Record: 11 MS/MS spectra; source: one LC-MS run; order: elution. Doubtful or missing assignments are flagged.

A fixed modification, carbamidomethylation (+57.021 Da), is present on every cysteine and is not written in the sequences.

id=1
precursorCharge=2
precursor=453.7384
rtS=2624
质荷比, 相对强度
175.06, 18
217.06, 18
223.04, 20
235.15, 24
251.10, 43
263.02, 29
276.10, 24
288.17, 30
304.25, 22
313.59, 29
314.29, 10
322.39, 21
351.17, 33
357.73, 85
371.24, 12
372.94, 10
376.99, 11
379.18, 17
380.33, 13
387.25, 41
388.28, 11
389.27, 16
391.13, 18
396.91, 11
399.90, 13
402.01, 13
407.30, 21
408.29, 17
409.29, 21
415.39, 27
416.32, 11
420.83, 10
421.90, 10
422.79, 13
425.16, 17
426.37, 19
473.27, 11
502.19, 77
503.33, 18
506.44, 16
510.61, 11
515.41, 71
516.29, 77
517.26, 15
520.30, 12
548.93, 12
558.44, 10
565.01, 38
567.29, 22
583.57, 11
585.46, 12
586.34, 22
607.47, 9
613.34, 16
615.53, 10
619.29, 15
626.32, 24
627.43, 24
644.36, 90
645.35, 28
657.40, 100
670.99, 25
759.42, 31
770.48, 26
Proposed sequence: FN(+0.98)QEVIR (prob. 99%)
Modifications: deamidation on N2
Calculated monoisotopic mass: 905.4607 Da
Bonds covered: 6 of 6
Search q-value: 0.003
Interpreted peaks: 175.06 [y_1 +R] | 288.17 [y_2 +I] | 387.25 [y_3 +V] | 516.29 [y_4 +E] | 644.36 [y_5 +Q] | 759.42 [y_6 +N(+0.98)] | 263.02 [b_2 +FN(+0.98)] | 391.13 [b_3 +Q] | 619.29 [b_5 +EV] | 626.32 [y_5-H2O] | 502.19 [b_4-H2O] | 235.15 [a_2] | 388.28 [y_3 isotope] | 503.33 [b_4-H2O isotope] | 517.26 [y_4 isotope] | 645.35 [y_5 isotope]

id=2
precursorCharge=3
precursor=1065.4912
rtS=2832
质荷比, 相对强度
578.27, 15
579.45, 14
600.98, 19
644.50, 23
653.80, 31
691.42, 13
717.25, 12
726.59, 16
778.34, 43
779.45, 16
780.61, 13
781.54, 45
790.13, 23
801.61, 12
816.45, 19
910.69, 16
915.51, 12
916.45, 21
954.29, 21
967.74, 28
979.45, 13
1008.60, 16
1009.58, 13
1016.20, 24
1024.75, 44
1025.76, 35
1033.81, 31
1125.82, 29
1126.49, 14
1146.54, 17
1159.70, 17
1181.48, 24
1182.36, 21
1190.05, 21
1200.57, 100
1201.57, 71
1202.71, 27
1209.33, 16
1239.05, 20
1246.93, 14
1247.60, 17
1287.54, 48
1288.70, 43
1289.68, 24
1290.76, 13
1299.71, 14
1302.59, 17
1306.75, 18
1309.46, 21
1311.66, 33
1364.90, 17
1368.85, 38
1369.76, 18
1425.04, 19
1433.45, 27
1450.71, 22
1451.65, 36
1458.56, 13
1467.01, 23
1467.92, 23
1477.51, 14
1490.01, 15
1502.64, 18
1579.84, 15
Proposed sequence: SKLENEN(+0.98)QSDNNQIQ(+0.98)YSPSTHSLTTNSR (prob. 15%); SKLENEN(+0.98)QSDNN(+0.98)QIQYSPSTHSLTTNSR (prob. 15%); SKLEN(+0.98)ENQSDNNQIQ(+0.98)YSPSTHSLTTNSR (prob. 15%); SKLEN(+0.98)ENQSDNN(+0.98)QIQYSPSTHSLTTNSR (prob. 10%)
The doubt is over which residue is modified.
Interpreted peaks, taking the likeliest candidate: 578.27 [y_5] | 691.42 [y_6 +L] | 778.34 [y_7 +S] | 915.51 [y_8 +H] | 1200.57 [y_11 +PST] | 600.98 [y_11++] | 1287.54 [y_12 +S] | 644.50 [y_12++] | 1450.71 [y_13 +Y] | 1024.75 [y_18++] | 1125.82 [y_20++ +SD] | 1190.05 [y_21++ +Q] | 1247.60 [y_22++ +N(+0.98)] | 1368.85 [y_24++ +NE] | 1490.01 [y_26++ +LE] | 816.45 [b_7] | 1146.54 [b_10 +QSD] | 1502.64 [b_13 +NNQ] | 954.29 [b_16++ +IQ(+0.98)Y] | 1467.01 [b_26++] | 779.45 [y_7 isotope] | 1201.57 [y_11 isotope] | 1288.70 [y_12 isotope]

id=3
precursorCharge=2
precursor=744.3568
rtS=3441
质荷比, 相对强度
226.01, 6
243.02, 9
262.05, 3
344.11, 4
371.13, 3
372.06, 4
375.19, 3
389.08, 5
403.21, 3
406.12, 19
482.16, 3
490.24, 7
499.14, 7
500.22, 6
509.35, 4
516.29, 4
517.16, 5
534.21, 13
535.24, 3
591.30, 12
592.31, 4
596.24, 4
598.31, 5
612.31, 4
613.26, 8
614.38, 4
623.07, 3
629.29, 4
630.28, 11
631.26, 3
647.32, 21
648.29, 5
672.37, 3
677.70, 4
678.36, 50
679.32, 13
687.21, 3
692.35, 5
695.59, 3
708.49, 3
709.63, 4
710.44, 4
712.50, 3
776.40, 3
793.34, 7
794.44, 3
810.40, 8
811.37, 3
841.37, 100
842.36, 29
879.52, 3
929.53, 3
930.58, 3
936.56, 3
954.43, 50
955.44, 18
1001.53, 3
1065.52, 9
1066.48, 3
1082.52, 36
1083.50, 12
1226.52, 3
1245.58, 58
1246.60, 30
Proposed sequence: NQYQIYSTDIDK (prob. 99%)
Modifications: none
Calculated monoisotopic mass: 1486.6940 Da
Bonds covered: 9 of 11
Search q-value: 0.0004
Interpreted peaks: 262.05 [y_2 +DK] | 375.19 [y_3 +I] | 490.24 [y_4 +D] | 591.30 [y_5 +T] | 678.36 [y_6 +S] | 841.37 [y_7 +Y] | 954.43 [y_8 +I] | 1082.52 [y_9 +Q] | 1245.58 [y_10 +Y] | 243.02 [b_2 +NQ] | 406.12 [b_3 +Y] | 534.21 [b_4 +Q] | 647.32 [b_5 +I] | 810.40 [b_6 +Y] | 1226.52 [b_10] | 1065.52 [y_9-NH3] | 226.01 [b_2-NH3] | 389.08 [b_3-NH3] | 516.29 [b_4-H2O] | 517.16 [b_4-NH3] | 629.29 [b_5-H2O] | 630.28 [b_5-NH3] | 793.34 [b_6-NH3] | 879.52 [b_7-H2O] | 535.24 [b_4 isotope] | 592.31 [y_5 isotope] | 631.26 [b_5-NH3 isotope] | 648.29 [b_5 isotope] | 679.32 [y_6 isotope] | 794.44 [b_6-NH3 isotope] | 811.37 [b_6 isotope] | 842.36 [y_7 isotope] | 955.44 [y_8 isotope] | 1066.48 [y_9-NH3 isotope] | 1083.50 [y_9 isotope] | 1246.60 [y_10 isotope]

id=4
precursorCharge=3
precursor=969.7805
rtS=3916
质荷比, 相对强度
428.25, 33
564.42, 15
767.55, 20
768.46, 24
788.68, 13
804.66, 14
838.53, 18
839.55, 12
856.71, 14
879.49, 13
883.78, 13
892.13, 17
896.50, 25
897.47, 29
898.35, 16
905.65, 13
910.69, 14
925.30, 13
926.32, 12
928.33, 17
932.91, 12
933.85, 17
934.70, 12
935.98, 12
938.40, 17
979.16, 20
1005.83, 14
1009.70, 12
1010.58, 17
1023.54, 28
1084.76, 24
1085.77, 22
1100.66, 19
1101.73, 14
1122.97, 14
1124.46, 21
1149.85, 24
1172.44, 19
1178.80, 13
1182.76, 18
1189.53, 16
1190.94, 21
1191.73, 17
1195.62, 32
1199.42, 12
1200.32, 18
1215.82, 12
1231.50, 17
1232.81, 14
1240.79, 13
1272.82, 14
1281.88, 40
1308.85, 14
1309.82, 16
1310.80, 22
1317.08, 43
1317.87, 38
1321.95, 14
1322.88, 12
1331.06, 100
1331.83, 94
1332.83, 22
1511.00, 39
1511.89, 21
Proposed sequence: VAEQPQEQITAN(+0.98)EASGNEIEGFSNSQK at M+1 (prob. 20%); VAEQPQEQITAN(+0.98)EASGNEIEGFSN(+0.98)SQK (prob. 20%); VAEQPQEQITANEASGN(+0.98)EIEGFSN(+0.98)SQK (prob. 15%); VAEQPQEQITANEASGNEIEGFSNSQ(+0.98)K at M+1 (prob. 10%)
Interpreted peaks, taking the likeliest candidate: 767.55 [y_7] | 896.50 [y_8 +E] | 1009.70 [y_9 +I] | 1309.82 [y_12 +GNE] | 856.71 [y_16++] | 892.13 [y_17++ +A] | 428.25 [b_4] | 1023.54 [b_9] | 1124.46 [b_10 +T] | 1195.62 [b_11 +A] | 1310.80 [b_12 +N(+0.98)] | 1511.00 [b_14 +EA] | 1317.08 [b_25++] | 879.49 [y_8-NH3] | 1511.89 [b_14 isotope]

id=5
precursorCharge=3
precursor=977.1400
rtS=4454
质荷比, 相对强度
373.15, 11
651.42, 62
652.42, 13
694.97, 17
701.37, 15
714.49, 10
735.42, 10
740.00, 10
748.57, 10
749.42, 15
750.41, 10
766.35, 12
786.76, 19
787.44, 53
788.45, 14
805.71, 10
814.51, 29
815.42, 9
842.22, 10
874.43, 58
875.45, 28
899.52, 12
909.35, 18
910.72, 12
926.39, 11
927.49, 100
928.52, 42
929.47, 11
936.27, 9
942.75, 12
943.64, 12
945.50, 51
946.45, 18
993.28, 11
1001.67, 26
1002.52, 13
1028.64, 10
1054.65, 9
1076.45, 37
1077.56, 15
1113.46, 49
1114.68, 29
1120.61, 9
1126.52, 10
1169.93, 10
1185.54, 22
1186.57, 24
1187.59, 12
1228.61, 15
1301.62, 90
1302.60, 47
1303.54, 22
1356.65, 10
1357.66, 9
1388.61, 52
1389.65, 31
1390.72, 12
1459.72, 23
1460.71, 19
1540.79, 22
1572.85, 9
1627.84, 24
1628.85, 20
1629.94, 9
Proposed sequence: TEREGQLIWN(+0.98)QLASPQMASPETSPEK at M+1 (prob. 85%)
Modifications: deamidation on N10
Calculated monoisotopic mass: 2927.3971 Da
Bonds covered: 13 of 25
Interpreted peaks: 373.15 [y_3 +PEK] | 787.44 [y_7] | 874.43 [y_8 +S] | 945.50 [y_9 +A] | 1076.45 [y_10 +M] | 1301.62 [y_12 +PQ] | 651.42 [y_12++] | 1388.61 [y_13 +S] | 694.97 [y_13++] | 1459.72 [y_14 +A] | 1572.85 [y_15 +L] | 786.76 [y_15++] | 1001.67 [y_18++ +WN(+0.98)Q] | 701.37 [b_6] | 927.49 [b_8 +LI] | 1113.46 [b_9 +W] | 1228.61 [b_10 +N(+0.98)] | 1356.65 [b_11 +Q] | 735.42 [b_12++ +L] | 1540.79 [b_13 +A] | 1627.84 [b_14 +S] | 1186.57 [y_11-H2O] | 814.51 [b_7 or b_14++] | 899.52 [a_8 or y_17-H2O++] | 788.45 [y_7 isotope] | 875.45 [y_8 isotope] | 928.52 [b_8 isotope] | 946.45 [y_9 isotope] | 1077.56 [y_10 isotope] | 1302.60 [y_12 isotope] | 1357.66 [b_11 isotope] | 1389.65 [y_13 isotope] | 1460.71 [y_14 isotope] | 1628.85 [b_14 isotope]

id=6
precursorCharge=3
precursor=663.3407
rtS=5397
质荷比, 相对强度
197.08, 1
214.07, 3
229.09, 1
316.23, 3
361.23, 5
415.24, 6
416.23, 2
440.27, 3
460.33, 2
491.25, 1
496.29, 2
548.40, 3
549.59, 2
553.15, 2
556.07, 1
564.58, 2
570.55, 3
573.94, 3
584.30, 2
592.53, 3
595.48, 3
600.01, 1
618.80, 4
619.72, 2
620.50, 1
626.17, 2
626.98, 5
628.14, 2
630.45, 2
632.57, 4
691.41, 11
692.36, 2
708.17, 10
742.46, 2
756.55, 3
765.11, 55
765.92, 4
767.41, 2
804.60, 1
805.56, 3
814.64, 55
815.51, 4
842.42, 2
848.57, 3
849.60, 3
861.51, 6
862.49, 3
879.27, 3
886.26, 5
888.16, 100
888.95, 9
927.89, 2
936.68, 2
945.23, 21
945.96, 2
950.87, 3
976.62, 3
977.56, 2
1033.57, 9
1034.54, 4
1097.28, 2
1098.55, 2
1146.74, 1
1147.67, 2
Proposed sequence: VNFVNMHIGN(+0.98)GISLCAIK (prob. 95%)
Modifications: deamidation on N10
Calculated monoisotopic mass: 1987.0019 Da
Bonds covered: 10 of 17
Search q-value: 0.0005
Interpreted peaks: 691.41 [y_6] | 861.51 [y_8 +GI] | 976.62 [y_9 +N(+0.98)] | 1033.57 [y_10 +G] | 573.94 [y_11++ +I] | 708.17 [y_13++ +MH] | 765.11 [y_14++ +N] | 814.64 [y_15++ +V] | 888.16 [y_16++ +F] | 945.23 [y_17++ +N] | 214.07 [b_2 +VN] | 361.23 [b_3 +F] | 805.56 [y_15-H2O++] | 692.36 [y_6 isotope] | 862.49 [y_8 isotope] | 977.56 [y_9 isotope] | 1034.54 [y_10 isotope]

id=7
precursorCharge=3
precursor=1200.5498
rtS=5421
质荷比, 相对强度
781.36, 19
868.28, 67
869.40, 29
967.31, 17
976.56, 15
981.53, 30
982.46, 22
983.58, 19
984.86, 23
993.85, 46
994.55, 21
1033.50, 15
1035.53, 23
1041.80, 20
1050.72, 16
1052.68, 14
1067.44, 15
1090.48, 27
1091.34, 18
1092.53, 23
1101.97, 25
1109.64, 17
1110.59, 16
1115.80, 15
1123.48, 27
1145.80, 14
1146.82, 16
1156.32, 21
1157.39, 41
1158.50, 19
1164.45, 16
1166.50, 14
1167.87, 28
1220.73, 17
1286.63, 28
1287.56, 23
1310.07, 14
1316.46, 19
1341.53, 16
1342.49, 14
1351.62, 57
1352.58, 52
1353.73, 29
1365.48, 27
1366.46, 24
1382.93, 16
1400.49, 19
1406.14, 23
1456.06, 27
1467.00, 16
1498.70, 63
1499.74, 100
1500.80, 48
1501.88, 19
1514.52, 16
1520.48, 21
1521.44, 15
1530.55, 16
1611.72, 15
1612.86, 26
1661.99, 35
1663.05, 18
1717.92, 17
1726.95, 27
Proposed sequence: SDENLEVEKLENQDDN(+0.98)LIFNQQISDQFDEK at M+2 (prob. 30%); SDENLEVEKLENQDDNLIFN(+0.98)QQISDQFDEK at M+2 (prob. 25%); SDENLEVEKLEN(+0.98)QDDNLIFNQQISDQFDEK at M+2 (prob. 15%); SDENLEVEKLENQ(+0.98)DDNLIFNQQISDQFDEK at M+2 (prob. 5%)
Interpreted peaks, taking the likeliest candidate: 781.36 [y_6] | 868.28 [y_7 +S] | 981.53 [y_8 +I] | 1109.64 [y_9 +Q] | 1351.62 [y_11 +NQ] | 1498.70 [y_12 +F] | 1611.72 [y_13 +I] | 1035.53 [y_17++] | 1406.14 [y_23++] | 1520.48 [y_25++ +EV] | 1286.63 [b_11] | 993.85 [b_17++] | 1050.72 [b_18++ +I] | 1467.00 [b_25++] | 1661.99 [b_28++ +QFD] | 1092.53 [y_9-NH3] | 869.40 [y_7 isotope] | 982.46 [y_8 isotope] | 1287.56 [b_11 isotope] | 1352.58 [y_11 isotope]

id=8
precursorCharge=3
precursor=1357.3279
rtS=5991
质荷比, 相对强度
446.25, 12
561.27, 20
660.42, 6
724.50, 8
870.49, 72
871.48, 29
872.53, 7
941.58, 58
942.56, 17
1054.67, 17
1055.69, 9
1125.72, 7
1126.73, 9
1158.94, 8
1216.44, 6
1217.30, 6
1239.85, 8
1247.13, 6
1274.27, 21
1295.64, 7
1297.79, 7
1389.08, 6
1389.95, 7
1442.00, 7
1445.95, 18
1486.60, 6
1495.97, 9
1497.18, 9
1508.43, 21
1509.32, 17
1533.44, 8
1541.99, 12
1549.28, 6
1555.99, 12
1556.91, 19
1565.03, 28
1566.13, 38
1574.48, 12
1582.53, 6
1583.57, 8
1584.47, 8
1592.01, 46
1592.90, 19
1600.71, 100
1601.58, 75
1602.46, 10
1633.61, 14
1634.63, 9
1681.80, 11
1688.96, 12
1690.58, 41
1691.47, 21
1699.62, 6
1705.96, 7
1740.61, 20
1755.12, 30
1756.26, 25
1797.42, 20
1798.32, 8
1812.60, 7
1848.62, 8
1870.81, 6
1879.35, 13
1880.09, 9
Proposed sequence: unknown

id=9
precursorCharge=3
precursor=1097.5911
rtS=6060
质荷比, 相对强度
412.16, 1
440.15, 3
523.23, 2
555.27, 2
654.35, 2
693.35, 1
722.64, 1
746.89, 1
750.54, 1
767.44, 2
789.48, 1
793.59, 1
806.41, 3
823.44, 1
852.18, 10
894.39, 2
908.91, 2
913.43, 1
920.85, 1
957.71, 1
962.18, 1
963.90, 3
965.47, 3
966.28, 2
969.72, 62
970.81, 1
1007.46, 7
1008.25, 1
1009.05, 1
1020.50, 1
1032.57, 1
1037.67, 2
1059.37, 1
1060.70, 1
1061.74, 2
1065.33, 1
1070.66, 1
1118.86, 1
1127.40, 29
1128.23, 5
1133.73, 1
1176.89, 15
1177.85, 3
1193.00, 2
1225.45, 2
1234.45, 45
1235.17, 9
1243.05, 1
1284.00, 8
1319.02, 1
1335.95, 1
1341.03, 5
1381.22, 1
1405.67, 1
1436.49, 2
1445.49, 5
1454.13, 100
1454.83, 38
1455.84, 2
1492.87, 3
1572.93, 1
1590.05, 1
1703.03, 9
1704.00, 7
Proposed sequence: GNVIPENVN(+0.98)VLPINIPIGTQFSHAAGIAYAAK at M+1 (prob. 60%); GNVIPENVN(+0.98)VLPIN(+0.98)IPIGTQFSHAAGIAYAAK (prob. 15%); GNVIPENVN(+0.98)VLPINIPIGTQ(+0.98)FSHAAGIAYAAK (prob. 5%)
Interpreted peaks, taking the likeliest candidate: 523.23 [y_5] | 1492.87 [y_15] | 1703.03 [y_17 +PI] | 852.18 [y_17++] | 965.47 [y_19++ +NI] | 1127.40 [y_22++ +LPI] | 1176.89 [y_23++ +V] | 1234.45 [y_24++ +N(+0.98)] | 1284.00 [y_25++ +V] | 1341.03 [y_26++ +N] | 894.39 [y_26+++] | 1454.13 [y_28++ +PE] | 1007.46 [y_29+++ +I] | 1061.74 [y_21-H2O++] | 806.41 [b_8-NH3] | 969.72 [y_28+++ or b_19-H2O++] | 1704.00 [y_17 isotope]

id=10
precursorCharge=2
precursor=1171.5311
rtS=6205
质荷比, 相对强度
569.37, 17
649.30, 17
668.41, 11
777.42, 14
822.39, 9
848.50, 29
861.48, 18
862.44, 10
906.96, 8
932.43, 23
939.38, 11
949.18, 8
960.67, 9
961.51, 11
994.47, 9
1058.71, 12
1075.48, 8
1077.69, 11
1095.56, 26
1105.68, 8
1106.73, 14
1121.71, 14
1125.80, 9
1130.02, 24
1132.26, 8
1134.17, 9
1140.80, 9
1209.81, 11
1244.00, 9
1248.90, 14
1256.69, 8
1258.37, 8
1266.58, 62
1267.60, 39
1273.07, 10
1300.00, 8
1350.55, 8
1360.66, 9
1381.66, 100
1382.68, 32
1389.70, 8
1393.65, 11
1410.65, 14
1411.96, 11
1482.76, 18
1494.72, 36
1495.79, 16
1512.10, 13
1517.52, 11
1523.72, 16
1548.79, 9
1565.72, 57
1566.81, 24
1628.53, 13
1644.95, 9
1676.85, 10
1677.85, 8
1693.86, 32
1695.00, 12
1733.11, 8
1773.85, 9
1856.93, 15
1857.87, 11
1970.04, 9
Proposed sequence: N(+0.98)QEIYQALDGNYAYEFGAFK (prob. 60%); NQ(+0.98)EIYQALDGNYAYEFGAFK (prob. 35%)
The doubt is over which residue is modified.
Interpreted peaks, taking the likeliest candidate: 569.37 [y_5] | 861.48 [y_7 +YE] | 932.43 [y_8 +A] | 1095.56 [y_9 +Y] | 1266.58 [y_11 +GN] | 1381.66 [y_12 +D] | 1494.72 [y_13 +L] | 1565.72 [y_14 +A] | 1693.86 [y_15 +Q] | 1856.93 [y_16 +Y] | 1970.04 [y_17 +I] | 649.30 [b_5] | 777.42 [b_6 +Q] | 848.50 [b_7 +A] | 961.51 [b_8 +L] | 1410.65 [b_12] | 1773.85 [b_15 +AYE] | 1548.79 [y_14-NH3] | 1676.85 [y_15-NH3] | 1393.65 [b_12-NH3] | 862.44 [y_7 isotope] | 1267.60 [y_11 isotope] | 1382.68 [y_12 isotope] | 1495.79 [y_13 isotope] | 1566.81 [y_14 isotope] | 1677.85 [y_15-NH3 isotope] | 1695.00 [y_15 isotope] | 1857.87 [y_16 isotope]

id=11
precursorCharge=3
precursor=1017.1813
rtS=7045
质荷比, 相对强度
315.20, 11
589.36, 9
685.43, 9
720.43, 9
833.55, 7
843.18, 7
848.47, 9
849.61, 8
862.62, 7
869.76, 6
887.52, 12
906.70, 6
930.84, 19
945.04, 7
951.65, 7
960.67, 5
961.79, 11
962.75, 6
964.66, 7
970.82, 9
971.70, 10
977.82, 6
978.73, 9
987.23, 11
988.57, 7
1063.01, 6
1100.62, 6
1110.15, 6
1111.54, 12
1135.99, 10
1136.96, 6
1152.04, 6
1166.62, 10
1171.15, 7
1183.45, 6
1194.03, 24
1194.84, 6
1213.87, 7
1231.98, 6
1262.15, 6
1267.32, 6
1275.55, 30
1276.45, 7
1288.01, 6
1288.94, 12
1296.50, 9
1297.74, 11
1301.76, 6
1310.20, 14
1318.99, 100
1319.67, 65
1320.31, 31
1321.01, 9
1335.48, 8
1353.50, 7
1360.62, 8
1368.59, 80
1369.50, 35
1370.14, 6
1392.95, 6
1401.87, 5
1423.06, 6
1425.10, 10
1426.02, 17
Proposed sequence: NSLVSYDNLAISGTTTENWLYLLNPTK and a sodium ion in place of a proton (+21.982 Da), position not fixed by the fragments (prob. 40%)
Interpreted peaks: 685.43 [y_6] | 848.47 [y_7 +Y] | 961.79 [y_8 +L] | 930.84 [y_16++] | 987.23 [y_17++ +I] | 1135.99 [y_20++ +NLA] | 1194.03 [y_21++ +D] | 1275.55 [y_22++ +Y] | 1318.99 [y_23++ +S] | 1368.59 [y_24++ +V] | 1425.10 [y_25++ +L] | 315.20 [b_3 +NSL] | 1296.50 [b_23++] | 1401.87 [b_25++ +NP] | 988.57 [b_9-H2O] | 962.75 [y_8 isotope]

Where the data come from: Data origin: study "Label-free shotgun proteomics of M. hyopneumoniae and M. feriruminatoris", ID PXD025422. Organisms in this study: Mesomycoplasma hyopneumoniae 232 and Mycoplasma feriruminatoris. Conditions of this sample: strain: 232; material: cells; medium: Hayflick medium without glucose with 0.5% sodium pyruvate; time: 48 h growth. Proteins were digested with trypsin. The measurements used LTQ Orbitrap Velos as the mass spectrometer and CID for fragmentation. Fragments were measured at unit resolution, so match them within 0.5 m/z.